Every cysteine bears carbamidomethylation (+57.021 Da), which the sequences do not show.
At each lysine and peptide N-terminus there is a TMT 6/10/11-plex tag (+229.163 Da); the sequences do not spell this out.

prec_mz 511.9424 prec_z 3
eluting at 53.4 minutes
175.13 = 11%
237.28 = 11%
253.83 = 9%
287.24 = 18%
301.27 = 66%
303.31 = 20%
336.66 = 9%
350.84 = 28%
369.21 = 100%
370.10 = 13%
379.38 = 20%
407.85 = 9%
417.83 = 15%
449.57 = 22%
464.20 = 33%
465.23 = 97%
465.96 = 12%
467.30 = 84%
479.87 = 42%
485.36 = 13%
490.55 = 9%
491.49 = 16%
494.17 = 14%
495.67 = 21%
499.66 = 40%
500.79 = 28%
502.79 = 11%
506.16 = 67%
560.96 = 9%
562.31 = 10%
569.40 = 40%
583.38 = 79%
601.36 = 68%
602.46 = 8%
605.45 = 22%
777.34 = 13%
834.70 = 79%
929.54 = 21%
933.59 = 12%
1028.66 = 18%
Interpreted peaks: {"175.13": "y1", "301.27": "b3(2+)", "303.31": "y5(2+)", "350.84": "b4(2+)", "369.21": "y3", "370.10": "y3 M+1", "379.38": "b5(2+)", "407.85": "b6(2+)", "417.83": "y8(2+)", "464.20": "b2", "465.23": "b7(2+)", "467.30": "y9(2+)", "583.38": "b9(2+)", "601.36": "b3", "602.46": "b3 M+1", "605.45": "y5", "777.34": "y7", "834.70": "y8", "929.54": "b7", "933.59": "y9", "1028.66": "b8"}
Top candidate: SFHVGGDVHPPR
Estimated confidence: 0.99
Modifications: only the fixed ones | Molecular formula: C66[13C]4H105N20[15N]O18 | Precursor error: +0.2 ppm | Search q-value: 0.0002 | Protein's organism: Paratrimastix pyriformis | Measured neutral mass: 1532.805 Da

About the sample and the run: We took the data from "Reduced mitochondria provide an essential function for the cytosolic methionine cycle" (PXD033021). In terms of species, the sample is from Paratrimastix pyriformis. Sample conditions: material: cells; tmt channels: differential centrifugation subcellular fractions (LOPIT). The protease used was trypsin. The instrument was Orbitrap Fusion, and the fragmentation method was CID. Fragment m/z values are accurate only to about 0.5.